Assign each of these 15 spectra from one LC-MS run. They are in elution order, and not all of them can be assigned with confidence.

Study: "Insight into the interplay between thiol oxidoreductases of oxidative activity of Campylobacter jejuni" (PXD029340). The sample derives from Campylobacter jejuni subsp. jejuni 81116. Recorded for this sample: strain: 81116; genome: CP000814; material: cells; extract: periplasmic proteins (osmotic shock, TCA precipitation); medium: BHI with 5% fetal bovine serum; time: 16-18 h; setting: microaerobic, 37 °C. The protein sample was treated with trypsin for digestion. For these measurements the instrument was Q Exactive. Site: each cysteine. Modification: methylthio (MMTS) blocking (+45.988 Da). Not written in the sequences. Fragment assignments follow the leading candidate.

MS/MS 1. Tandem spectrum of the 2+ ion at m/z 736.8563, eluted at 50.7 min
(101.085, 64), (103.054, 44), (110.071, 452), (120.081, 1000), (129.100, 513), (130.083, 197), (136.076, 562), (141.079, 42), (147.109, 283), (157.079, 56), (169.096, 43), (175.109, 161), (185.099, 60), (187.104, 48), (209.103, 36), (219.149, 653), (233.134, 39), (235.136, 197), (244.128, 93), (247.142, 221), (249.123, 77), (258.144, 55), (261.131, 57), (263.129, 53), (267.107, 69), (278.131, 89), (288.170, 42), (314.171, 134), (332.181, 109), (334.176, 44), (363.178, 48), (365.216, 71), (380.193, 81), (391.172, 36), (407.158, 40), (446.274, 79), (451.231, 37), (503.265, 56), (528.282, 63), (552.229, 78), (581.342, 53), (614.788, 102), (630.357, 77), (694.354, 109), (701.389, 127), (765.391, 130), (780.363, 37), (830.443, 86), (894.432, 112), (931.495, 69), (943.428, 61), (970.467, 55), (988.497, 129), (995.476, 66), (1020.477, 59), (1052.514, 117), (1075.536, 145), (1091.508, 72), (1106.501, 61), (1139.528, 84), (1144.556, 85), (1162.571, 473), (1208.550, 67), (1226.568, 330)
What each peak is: 120.081 (imm. F); 219.149 (a2); 247.142 (b2); 334.176 (b3); 407.158 (ATM[+15.9949]S internal); 446.274 (y4); 630.357 (y6-CH4SO); 694.354 (y6); 701.389 (y7-CH4SO); 765.391 (y7); 894.432 (y8); 995.476 (y9); 1052.514 (y10); 1075.536 (y11-CH4SO); 1139.528 (y11); 1162.571 (y12-CH4SO); 1208.550 (y12-H2O); 1226.568 (y12)
Candidate peptides: {"FVSSGTEATM[+15.9949]SAIR": "very high"}
Modifications: oxidation on M10 | Chemical formula: C61H101N17O23S | Protein match: Glutamate-1-semialdehyde 2,1-aminomutase (hemL, A8FLR2) | Protein's organism: Campylobacter jejuni | Measured neutral mass: 1471.698 Da

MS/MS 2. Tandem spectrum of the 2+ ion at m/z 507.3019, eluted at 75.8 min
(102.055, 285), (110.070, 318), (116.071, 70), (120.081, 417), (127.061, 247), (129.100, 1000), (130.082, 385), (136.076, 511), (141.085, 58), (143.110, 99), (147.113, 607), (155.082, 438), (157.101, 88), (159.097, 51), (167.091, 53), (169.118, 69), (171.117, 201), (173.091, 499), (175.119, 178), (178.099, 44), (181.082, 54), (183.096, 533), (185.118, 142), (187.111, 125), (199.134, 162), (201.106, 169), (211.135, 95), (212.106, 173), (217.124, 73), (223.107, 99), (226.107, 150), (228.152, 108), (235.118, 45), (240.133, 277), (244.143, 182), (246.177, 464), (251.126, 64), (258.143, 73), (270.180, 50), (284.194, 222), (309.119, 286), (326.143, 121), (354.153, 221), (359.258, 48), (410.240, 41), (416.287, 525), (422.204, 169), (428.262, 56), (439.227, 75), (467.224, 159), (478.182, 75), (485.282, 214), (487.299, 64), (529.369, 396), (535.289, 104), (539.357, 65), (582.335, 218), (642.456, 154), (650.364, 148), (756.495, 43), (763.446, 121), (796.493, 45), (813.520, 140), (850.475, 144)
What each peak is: 102.055 (a1); 147.113 (y1); 173.091 (a2); 270.180 (GIV internal); 416.287 (y4); 467.224 (b5-H2O); 529.369 (y5); 642.456 (y6); 756.495 (y7); 796.493 (y8-NH3); 813.520 (y8); 850.475 (b9-NH3)
Candidate peptides: {"EAGNIIGIVK": "very high"}
Modifications: none | Chemical formula: C45H80N12O14 | Protein match: Adenylosuccinate synthetase (purA, A8FNG4) | Protein's organism: Campylobacter jejuni | Measured neutral mass: 1012.589 Da

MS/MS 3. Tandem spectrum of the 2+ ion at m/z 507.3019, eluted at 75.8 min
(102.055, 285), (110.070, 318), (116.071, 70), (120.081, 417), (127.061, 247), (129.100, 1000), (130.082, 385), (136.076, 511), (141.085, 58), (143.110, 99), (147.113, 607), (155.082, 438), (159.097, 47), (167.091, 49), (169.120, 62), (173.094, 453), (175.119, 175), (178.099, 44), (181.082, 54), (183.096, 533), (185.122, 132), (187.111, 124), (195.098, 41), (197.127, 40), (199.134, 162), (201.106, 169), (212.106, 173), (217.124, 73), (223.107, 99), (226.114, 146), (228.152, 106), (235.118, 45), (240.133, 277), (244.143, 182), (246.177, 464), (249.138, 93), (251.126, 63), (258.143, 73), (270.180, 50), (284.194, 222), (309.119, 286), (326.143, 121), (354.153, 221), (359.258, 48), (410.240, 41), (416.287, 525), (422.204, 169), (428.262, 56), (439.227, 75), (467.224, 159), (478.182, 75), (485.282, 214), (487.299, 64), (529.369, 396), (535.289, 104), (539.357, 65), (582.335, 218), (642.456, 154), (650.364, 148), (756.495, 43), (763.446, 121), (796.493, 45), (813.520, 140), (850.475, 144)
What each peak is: 102.055 (a1); 147.113 (y1); 173.094 (a2); 270.180 (GIV internal); 416.287 (y4); 467.224 (b5-H2O); 529.369 (y5); 642.456 (y6); 756.495 (y7); 796.493 (y8-NH3); 813.520 (y8); 850.475 (b9-NH3)
Candidate peptides: {"EAGNIIGIVK": "very high"}
Modifications: none | Chemical formula: C45H80N12O14 | Protein match: Adenylosuccinate synthetase (purA, A8FNG4) | Protein's organism: Campylobacter jejuni | Measured neutral mass: 1012.589 Da

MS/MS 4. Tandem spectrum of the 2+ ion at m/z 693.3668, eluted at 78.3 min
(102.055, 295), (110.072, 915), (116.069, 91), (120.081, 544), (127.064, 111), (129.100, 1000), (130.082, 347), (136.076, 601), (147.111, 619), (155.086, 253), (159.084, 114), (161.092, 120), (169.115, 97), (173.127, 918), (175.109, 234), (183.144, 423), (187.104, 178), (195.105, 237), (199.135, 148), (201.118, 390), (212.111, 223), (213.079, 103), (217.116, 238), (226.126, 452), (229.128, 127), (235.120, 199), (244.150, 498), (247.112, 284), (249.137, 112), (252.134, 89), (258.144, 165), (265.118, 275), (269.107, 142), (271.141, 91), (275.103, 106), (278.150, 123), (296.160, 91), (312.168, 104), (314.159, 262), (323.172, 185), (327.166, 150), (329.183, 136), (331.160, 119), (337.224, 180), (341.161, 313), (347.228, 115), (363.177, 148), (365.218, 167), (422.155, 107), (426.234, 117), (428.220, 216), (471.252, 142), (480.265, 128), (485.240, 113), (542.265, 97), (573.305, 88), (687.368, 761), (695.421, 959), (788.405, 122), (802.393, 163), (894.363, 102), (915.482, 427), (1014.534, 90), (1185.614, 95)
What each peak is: 102.055 (imm. E); 147.111 (y1); 173.127 (a2); 258.144 (b3); 271.141 (GNV internal); 347.228 (y3); 471.252 (b5); 687.368 (y6); 802.393 (y7); 915.482 (y8); 1014.534 (y9); 1185.614 (y11)
Candidate peptides: {"SLGNVIDPNESIK": "very high"}
Modifications: none | Chemical formula: C59H100N16O22 | Protein match: Valine--tRNA ligase (valS, Q9PPE4) | Protein's organism: Campylobacter jejuni | Measured neutral mass: 1384.719 Da

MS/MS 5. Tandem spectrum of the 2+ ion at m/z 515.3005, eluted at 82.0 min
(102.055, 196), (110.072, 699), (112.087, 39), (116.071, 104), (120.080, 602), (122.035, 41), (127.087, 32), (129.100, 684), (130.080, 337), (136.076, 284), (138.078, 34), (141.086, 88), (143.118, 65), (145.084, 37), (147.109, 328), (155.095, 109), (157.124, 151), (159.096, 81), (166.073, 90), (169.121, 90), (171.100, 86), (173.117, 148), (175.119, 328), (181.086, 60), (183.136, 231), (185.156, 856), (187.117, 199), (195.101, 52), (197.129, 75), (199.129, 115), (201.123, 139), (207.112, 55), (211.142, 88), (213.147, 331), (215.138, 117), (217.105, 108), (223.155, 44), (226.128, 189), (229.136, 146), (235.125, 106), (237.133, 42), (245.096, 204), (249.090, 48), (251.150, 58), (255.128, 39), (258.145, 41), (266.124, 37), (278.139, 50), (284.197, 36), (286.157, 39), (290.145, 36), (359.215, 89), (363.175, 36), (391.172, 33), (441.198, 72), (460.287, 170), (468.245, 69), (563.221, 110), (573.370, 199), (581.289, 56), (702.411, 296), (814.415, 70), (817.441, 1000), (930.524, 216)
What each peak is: 102.055 (imm. E); 112.087 (imm. R-NH3); 175.119 (y1); 460.287 (y4); 573.370 (y5); 702.411 (y6); 817.441 (y7); 930.524 (y8)
Candidate peptides: {"VLDELTLAR": "high"}
Modifications: none | Chemical formula: C45H80N12O15 | Measured neutral mass: 1028.586 Da

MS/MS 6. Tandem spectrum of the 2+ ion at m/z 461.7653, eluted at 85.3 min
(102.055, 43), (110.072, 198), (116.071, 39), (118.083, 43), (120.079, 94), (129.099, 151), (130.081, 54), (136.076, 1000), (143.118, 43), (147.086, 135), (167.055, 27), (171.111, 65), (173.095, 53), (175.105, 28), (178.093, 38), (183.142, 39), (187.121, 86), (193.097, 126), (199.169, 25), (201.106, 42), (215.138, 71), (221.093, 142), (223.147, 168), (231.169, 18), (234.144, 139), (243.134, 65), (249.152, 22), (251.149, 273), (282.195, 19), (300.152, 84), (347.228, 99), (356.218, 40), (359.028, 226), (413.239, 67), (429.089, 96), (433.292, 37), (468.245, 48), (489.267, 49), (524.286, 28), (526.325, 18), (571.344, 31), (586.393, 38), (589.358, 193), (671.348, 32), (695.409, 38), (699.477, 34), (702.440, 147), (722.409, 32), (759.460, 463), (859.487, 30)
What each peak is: 102.055 (imm. E); 136.076 (imm. Y); 193.097 (a2); 215.138 (IE-CO internal); 221.093 (b2); 234.144 (y2); 243.134 (IE internal); 347.228 (y3); 356.218 (IEL internal); 413.239 (GIEL internal); 571.344 (y5-H2O); 589.358 (y5); 702.440 (y6); 759.460 (y7)
Candidate peptides: {"YGIELLSK": "moderate"}
Measured neutral mass: 921.516 Da

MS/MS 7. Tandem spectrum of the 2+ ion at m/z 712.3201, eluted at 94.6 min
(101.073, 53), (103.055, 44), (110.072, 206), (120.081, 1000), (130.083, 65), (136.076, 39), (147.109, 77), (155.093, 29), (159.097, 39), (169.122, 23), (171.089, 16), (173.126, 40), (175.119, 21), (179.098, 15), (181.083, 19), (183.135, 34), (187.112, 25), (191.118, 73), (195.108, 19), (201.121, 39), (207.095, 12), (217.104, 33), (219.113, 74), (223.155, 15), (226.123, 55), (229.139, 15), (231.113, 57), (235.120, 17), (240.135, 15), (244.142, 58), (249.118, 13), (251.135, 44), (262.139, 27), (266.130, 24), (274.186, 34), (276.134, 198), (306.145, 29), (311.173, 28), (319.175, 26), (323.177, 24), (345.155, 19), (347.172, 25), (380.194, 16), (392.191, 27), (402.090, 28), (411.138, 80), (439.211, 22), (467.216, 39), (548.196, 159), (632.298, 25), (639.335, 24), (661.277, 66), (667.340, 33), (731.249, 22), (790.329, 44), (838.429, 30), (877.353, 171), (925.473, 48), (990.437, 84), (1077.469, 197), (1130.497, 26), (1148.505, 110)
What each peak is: 110.072 (imm. H); 120.081 (imm. F); 191.118 (AF-CO internal); 219.113 (AF internal); 262.139 (y2); 276.134 (b3); 306.145 (FAS internal); 319.175 (a4); 347.172 (b4); 380.194 (ELH internal); 402.090 (HCD internal); 411.138 (y3); 548.196 (y4); 661.277 (y5); 790.329 (y6); 877.353 (y7); 990.437 (y8); 1077.469 (y9); 1130.497 (y10-H2O); 1148.505 (y10)
Candidate peptides: {"GAFASLSELHCDK": "very high"}
Modifications: only the fixed ones | Chemical formula: C60H94N16O20S2 | Protein match: Hemoglobin fetal subunit beta (P02081) | Protein's organism: Bos taurus | Measured neutral mass: 1422.626 Da

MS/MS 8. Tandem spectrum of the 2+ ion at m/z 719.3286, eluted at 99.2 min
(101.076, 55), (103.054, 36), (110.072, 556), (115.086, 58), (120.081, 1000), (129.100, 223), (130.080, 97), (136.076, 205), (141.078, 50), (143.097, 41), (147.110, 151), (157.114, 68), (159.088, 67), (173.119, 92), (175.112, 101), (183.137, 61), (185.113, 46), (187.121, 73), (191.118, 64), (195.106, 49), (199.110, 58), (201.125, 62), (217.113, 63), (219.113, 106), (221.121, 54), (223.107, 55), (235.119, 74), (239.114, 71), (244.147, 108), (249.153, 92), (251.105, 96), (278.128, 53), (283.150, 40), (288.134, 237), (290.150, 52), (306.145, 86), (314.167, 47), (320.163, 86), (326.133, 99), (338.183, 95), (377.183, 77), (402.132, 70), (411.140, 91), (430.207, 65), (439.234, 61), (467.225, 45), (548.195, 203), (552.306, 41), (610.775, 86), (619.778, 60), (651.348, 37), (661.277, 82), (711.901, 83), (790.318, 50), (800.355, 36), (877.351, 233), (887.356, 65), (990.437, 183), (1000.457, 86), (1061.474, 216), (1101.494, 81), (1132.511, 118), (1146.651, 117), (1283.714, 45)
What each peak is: 110.072 (imm. H); 120.081 (imm. F); 147.110 (y1); 191.118 (FA-CO internal); 201.125 (LS internal); 219.113 (FA internal); 288.134 (b3-H2O); 290.150 (FAA internal); 306.145 (b3); 377.183 (b4); 411.140 (y3); 430.207 (b5-H2O); 467.225 (SELH internal); 548.195 (y4); 661.277 (y5); 790.318 (y6); 877.351 (y7); 990.437 (y8); 1061.474 (y9); 1132.511 (y10)
Candidate peptides: {"GTFAALSELHCDK": "very high"}
Modifications: only the fixed ones | Chemical formula: C61H96N16O20S2 | Protein match: Hemoglobin subunit beta (HBB, P02070) | Protein's organism: Bos taurus | Measured neutral mass: 1436.643 Da

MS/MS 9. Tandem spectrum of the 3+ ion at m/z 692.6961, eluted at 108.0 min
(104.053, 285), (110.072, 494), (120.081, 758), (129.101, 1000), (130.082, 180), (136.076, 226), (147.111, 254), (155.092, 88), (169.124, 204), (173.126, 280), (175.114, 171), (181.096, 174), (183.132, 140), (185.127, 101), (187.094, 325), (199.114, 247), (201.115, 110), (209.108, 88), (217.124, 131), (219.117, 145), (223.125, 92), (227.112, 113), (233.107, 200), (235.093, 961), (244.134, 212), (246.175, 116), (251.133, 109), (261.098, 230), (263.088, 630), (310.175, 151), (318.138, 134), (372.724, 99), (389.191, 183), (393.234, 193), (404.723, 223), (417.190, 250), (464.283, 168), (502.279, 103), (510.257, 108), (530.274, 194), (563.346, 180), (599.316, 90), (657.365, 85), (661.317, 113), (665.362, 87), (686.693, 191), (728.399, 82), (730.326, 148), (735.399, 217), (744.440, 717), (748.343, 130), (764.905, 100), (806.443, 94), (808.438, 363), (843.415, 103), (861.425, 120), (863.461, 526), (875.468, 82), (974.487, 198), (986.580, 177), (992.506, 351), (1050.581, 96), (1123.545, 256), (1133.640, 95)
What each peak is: 104.053 (imm. M); 110.072 (imm. H); 120.081 (imm. F); 136.076 (imm. Y); 372.724 (y6-CH4SO^2); 404.723 (y6^2); 417.190 (b4-H2O); 530.274 (b5-H2O); 661.317 (b6-H2O); 686.693 (prec-H2O^3); 744.440 (y6-CH4SO); 748.343 (b7-H2O); 764.905 (y13^2); 808.438 (y6); 861.425 (b8-H2O); 986.580 (y9-CH4SO); 1050.581 (y9); 1133.640 (y10-CH4SO)
Candidate peptides: {"EPAHLMSLFGGKPM[+15.9949]IIYR": "low"}
Measured neutral mass: 2075.066 Da
Probably mixed in: CLMEGAGDVAFVK, 2+, precursor 693.32. Ions: 263.088 (b2); 735.399 (y7); 806.443 (y8); 863.461 (y9); 992.506 (y10); 1123.545 (y11)

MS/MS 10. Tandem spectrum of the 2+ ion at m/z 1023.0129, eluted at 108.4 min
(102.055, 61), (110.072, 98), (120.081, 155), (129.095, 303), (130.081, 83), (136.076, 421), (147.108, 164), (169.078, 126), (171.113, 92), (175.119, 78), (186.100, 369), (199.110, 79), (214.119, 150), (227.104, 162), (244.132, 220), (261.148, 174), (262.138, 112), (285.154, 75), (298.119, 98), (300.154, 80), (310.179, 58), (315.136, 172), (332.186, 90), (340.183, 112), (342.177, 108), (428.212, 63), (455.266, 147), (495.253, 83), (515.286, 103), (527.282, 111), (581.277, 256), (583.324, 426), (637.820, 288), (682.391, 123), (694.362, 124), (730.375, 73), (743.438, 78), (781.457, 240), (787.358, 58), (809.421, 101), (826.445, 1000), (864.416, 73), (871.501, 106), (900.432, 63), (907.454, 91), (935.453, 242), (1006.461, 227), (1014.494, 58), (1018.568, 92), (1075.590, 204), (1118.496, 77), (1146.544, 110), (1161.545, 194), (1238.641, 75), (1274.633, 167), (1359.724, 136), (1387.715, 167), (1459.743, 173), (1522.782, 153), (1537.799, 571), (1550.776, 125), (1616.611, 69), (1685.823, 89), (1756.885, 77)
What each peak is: 102.055 (imm. E); 110.072 (imm. H); 120.081 (imm. F); 136.076 (imm. Y); 244.132 (y2-NH3); 495.253 (y4); 581.277 (b9^2); 637.820 (b10^2); 694.362 (b11^2); 864.416 (b6); 907.454 (a7); 935.453 (b7); 1161.545 (b9); 1274.633 (b10); 1359.724 (a11); 1387.715 (b11); 1522.782 (a12); 1550.776 (b12)
Candidate peptides: {"RHPYFYAPELLYYANK": "high"}
Modifications: none | Chemical formula: C100H137N23O24 | Protein match: Albumin (ALB, P02769) | Protein's organism: Bos taurus | Measured neutral mass: 2044.011 Da

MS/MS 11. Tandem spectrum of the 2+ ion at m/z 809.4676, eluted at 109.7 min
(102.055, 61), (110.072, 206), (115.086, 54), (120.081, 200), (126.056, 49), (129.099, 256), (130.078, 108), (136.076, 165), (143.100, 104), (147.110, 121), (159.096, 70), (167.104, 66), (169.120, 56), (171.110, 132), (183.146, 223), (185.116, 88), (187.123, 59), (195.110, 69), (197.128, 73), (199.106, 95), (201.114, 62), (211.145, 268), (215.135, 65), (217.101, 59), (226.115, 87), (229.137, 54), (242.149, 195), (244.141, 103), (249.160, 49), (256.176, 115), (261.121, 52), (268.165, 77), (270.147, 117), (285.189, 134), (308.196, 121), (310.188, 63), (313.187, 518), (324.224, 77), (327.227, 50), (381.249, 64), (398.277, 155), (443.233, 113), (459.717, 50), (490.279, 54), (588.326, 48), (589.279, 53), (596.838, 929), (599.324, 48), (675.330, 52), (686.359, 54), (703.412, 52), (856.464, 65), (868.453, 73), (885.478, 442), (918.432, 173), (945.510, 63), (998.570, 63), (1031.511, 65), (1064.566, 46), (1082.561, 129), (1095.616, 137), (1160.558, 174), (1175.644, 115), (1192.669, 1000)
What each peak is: 115.086 (a2); 242.149 (ALG internal); 268.165 (GIP internal); 308.196 (IPP internal); 313.187 (b4); 381.249 (LGIP internal); 588.326 (y11-NH3^2); 596.838 (y11^2); 868.453 (y8-NH3); 885.478 (y8); 998.570 (y9); 1095.616 (y10); 1175.644 (y11-NH3); 1192.669 (y11)
Candidate peptides: {"AALGIPPLPLNANQTK": "high"}
Modifications: none | Chemical formula: C73H124N20O21 | Measured neutral mass: 1616.921 Da

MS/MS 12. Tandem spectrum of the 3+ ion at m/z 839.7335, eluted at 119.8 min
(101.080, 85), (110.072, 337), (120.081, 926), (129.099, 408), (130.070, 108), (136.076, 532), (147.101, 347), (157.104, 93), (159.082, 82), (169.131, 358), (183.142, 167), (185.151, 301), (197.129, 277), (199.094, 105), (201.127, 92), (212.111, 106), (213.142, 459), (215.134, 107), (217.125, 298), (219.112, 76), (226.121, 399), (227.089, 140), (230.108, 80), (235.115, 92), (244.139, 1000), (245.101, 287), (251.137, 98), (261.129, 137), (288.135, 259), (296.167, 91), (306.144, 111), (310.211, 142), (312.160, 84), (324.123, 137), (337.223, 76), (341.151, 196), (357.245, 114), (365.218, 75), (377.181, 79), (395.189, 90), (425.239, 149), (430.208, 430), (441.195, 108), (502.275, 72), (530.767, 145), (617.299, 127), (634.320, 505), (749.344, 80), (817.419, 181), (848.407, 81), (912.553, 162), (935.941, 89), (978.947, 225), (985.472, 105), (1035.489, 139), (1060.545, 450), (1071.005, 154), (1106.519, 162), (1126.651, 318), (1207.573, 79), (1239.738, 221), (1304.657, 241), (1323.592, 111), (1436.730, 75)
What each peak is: 110.072 (imm. H); 120.081 (imm. F); 288.135 (b3-H2O); 306.144 (b3); 377.181 (b4); 430.208 (b5-H2O); 441.195 (VDPE internal); 634.320 (y5); 749.344 (y6); 848.407 (y7); 978.947 (y16^2); 985.472 (y8); 1035.489 (y17^2); 1071.005 (y18^2); 1106.519 (y19^2)
Candidate peptides: {"GTFAALSELHCDKLHVDPENFK": "high"}
Modifications: only the fixed ones | Chemical formula: C111H169N29O34S2 | Protein match: Hemoglobin subunit beta (HBB, P02070) | Protein's organism: Bos taurus | Measured neutral mass: 2516.179 Da

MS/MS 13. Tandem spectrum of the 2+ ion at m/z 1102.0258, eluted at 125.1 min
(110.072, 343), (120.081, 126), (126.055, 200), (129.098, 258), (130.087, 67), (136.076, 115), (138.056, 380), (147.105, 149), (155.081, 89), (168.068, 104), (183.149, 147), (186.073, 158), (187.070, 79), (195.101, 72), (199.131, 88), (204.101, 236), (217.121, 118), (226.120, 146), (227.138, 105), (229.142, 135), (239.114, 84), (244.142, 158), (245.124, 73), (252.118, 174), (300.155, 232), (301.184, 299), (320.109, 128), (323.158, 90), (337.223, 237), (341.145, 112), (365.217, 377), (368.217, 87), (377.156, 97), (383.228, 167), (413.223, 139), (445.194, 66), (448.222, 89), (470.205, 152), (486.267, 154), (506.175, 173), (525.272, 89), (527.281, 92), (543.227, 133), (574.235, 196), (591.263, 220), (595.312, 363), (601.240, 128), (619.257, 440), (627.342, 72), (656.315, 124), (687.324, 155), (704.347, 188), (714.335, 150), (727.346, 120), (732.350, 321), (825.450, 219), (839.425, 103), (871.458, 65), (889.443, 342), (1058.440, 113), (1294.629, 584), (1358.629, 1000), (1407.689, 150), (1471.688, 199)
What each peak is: 130.087 (y1-NH3); 300.155 (LGE internal); 301.184 (y3); 320.109 (b3); 341.145 (PEN internal); 448.222 (y4); 506.175 (b5); 591.263 (a6); 601.240 (b6-H2O); 619.257 (b6); 704.347 (a7); 714.335 (b7-H2O); 727.346 (y14-H2O^2); 732.350 (b7); 825.450 (y9-CH4SO); 889.443 (y9); 1294.629 (y13-CH4SO); 1358.629 (y13); 1471.688 (y14)
Candidate peptides: {"CGLGELIIPENEPGSSIM[+15.9949]PGK": "high"}
Modifications: oxidation on M18 | Chemical formula: C93H155N23O32S3 | Protein match: Fumarate hydratase class II (fumC, O69294) | Protein's organism: Campylobacter jejuni | Measured neutral mass: 2202.037 Da

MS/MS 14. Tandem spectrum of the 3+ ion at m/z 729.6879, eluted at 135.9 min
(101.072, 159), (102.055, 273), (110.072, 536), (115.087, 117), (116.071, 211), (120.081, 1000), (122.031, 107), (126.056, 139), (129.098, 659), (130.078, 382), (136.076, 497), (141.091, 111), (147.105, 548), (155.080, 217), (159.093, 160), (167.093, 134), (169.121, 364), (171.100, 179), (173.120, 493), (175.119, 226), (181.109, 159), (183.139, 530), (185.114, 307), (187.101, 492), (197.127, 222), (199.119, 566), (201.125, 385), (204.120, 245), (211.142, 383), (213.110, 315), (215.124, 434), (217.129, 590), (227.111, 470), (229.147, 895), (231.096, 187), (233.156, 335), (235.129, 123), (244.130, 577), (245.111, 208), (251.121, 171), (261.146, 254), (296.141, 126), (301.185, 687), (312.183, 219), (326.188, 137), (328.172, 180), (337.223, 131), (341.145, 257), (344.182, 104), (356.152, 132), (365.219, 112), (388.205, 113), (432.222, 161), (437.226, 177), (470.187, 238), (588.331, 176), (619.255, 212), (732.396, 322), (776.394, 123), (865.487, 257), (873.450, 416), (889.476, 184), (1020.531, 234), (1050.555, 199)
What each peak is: 102.055 (imm. E); 301.185 (y3); 432.222 (y4); 437.226 (y9^2); 619.255 (b6); 776.394 (y8); 873.450 (y9)
Candidate peptides: {"CGLGELIIPENEPGSSIMPGK": "high"}
Modifications: only the fixed ones | Chemical formula: C93H155N23O31S3 | Protein match: Fumarate hydratase class II (fumC, O69294) | Protein's organism: Campylobacter jejuni | Measured neutral mass: 2186.042 Da

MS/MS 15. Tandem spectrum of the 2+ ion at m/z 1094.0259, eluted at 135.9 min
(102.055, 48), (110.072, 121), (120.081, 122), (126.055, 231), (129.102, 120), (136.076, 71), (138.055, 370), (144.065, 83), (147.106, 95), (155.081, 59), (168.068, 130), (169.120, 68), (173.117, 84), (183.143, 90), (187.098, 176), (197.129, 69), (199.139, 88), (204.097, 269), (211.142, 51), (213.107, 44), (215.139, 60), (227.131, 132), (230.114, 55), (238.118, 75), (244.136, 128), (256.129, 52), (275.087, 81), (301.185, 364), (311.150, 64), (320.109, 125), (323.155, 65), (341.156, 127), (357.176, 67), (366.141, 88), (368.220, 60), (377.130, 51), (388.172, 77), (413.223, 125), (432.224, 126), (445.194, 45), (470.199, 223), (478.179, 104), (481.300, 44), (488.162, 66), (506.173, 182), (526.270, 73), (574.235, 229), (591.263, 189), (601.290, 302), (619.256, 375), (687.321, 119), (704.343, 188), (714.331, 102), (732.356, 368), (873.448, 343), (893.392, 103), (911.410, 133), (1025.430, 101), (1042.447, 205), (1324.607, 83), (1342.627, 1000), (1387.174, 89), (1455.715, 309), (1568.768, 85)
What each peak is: 102.055 (imm. E); 129.102 (y1-H2O); 301.185 (y3); 320.109 (b3); 357.176 (GLGE internal); 377.130 (b4); 432.224 (y4); 478.179 (a5); 488.162 (b5-H2O); 506.173 (b5); 591.263 (a6); 619.256 (b6); 714.331 (b7-H2O); 873.448 (y9); 1324.607 (y13-H2O); 1342.627 (y13); 1455.715 (y14)
Candidate peptides: {"CGLGELIIPENEPGSSIMPGK": "high"}
Modifications: only the fixed ones | Chemical formula: C93H155N23O31S3 | Protein match: Fumarate hydratase class II (fumC, O69294) | Protein's organism: Campylobacter jejuni | Measured neutral mass: 2186.037 Da